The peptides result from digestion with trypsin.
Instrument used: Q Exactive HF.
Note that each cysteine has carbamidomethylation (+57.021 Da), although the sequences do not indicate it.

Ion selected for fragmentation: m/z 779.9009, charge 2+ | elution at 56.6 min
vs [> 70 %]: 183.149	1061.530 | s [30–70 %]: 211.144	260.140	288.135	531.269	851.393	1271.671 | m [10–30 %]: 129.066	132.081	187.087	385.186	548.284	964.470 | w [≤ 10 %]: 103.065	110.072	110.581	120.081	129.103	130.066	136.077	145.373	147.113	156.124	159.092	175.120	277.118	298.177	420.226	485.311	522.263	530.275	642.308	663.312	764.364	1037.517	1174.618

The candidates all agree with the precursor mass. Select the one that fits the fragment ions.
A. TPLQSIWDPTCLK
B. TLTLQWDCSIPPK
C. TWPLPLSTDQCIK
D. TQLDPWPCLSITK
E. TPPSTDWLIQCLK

Best fit: C

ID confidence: 0.99
Assignments: {"y9+": 1061.530, "int. PL-CO": 183.149, "y9++": 531.269, "b2+": 288.135, "a2+": 260.140, "y7+": 851.393, "int. PL": 211.144, "y11+": 1271.671, "y8+": 964.470, "b3+": 385.186, "y4+": 548.284, "y5+": 663.312, "y6+": 764.364, "y9-H2O++": 522.263, "imm. W": 159.092, "y1-H2O+": 129.103, "y3+": 420.226, "y10+": 1174.618, "y1+": 147.113, "int. PLS": 298.177, "int. PLSTDQ": 642.308, "y4-H2O+": 530.275}